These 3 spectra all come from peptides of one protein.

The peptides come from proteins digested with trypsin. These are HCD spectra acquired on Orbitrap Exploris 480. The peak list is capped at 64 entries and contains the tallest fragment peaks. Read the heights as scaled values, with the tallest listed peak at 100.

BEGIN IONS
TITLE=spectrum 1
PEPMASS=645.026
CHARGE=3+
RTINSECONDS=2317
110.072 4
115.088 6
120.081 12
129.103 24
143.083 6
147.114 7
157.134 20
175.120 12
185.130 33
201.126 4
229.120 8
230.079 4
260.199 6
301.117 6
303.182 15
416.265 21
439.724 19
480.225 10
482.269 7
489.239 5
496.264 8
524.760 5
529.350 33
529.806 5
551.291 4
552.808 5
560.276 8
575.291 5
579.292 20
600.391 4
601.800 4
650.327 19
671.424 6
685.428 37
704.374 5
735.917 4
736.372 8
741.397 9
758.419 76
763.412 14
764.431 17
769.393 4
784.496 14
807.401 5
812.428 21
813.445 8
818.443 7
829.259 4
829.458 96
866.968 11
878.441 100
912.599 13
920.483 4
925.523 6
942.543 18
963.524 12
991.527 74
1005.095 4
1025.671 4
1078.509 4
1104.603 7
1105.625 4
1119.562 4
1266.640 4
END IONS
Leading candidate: AAAEHVALDLLANDLLQR
Reliability: 99%
Assignments:
H immonium 110.072
a2 115.088
b2 143.083
y1 175.120
int. LD-CO 201.126
int. LD 229.120
int. ND 230.079
int. AND 301.117
y2 303.182
y3 416.265
b9++ 439.724
b5 480.225
b10++ 496.264
y4 529.350
b11++ 552.808
b6 579.292
b7 650.327
y6-NH3 741.397
y6 758.419
b8 763.412
y7-NH3 812.428
y7 829.458
b9 878.441
y8-NH3 925.523
y8 942.543
b10 991.527
b11 1104.603
Probable co-eluting peptide: IATPGQHTVEEVAAFLKVPAASVIK [z=4] - y1 147.114, b2 185.130, y2 260.199, y7 685.428, y8 784.496, y9 912.599, y10 1025.671

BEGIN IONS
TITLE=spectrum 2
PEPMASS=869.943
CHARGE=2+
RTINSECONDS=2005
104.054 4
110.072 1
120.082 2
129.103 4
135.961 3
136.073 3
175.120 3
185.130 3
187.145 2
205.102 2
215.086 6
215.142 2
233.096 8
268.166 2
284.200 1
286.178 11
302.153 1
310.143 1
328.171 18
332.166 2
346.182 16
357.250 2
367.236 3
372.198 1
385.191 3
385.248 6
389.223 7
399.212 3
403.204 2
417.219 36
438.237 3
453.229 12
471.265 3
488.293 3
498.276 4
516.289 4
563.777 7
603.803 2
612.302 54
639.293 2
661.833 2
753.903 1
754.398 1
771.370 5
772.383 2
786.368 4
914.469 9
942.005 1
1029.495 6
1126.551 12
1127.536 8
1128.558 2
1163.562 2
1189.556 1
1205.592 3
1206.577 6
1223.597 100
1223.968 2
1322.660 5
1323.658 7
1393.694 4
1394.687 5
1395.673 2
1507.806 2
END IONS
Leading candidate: MTLAVPPDKFADFMR
Reliability: 99%
Assignments:
M immonium 104.054
F immonium 120.082
y1 175.120
int. LA 185.130
int. TL-CO 187.145
a2 205.102
b2-H2O 215.086
int. TL 215.142
b2 233.096
int. AVP 268.166
int. LAV 284.200
int. TLA 286.178
int. PPD 310.143
b3-H2O 328.171
b3 346.182
int. TLAV 385.248
a4 389.223
b4-H2O 399.212
b4 417.219
int. PPDK 438.237
y3 453.229
a5 488.293
b5-H2O 498.276
b5 516.289
y9++ 563.777
y10++ 612.302
y5 639.293
y11++ 661.833
y13++ 753.903
y13++ isotope 754.398
y6 786.368
y7 914.469
y8 1029.495
y9 1126.551
y10-H2O 1205.592
y10-NH3 1206.577
y10 1223.597
y11 1322.660
y11 isotope 1323.658
y12 1393.694
y12 isotope 1394.687

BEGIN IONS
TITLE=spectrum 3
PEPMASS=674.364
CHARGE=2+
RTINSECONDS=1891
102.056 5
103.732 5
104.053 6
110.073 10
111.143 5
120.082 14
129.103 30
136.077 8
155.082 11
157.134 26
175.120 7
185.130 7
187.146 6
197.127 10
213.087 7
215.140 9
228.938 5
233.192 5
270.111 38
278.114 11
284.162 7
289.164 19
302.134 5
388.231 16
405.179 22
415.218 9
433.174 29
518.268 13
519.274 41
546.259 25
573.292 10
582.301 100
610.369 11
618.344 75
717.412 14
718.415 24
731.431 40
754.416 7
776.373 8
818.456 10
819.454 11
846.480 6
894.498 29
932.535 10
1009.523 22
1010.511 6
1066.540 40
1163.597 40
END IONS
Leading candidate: ALPGDYIVMVGGR
Reliability: 99%
Assignments:
M immonium 104.053
Y immonium 136.077
int. PG 155.082
a2 157.134
y1 175.120
b2 185.130
int. PGD 270.111
y3 289.164
y4 388.231
int. PGDY 433.174
y5 519.274
int. PGDYI 546.259
y11-H2O++ 573.292
y11++ 582.301
y6 618.344
y7 731.431
y8 894.498
y9 1009.523
y10 1066.540
y11 1163.597

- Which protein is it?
  Phosphoribosylformylglycinamidine synthase subunit PurL (purL, A0A4P6HMW7, Solidesulfovibrio carbinolicus).

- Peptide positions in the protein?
  AAAEHVALDLLANDLLQR (135-152), ALPGDYIVMVGGR (443-455), MTLAVPPDKFADFMR (557-571).

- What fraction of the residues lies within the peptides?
  The peptides cover 46 of the 997 residues, i.e. 5%.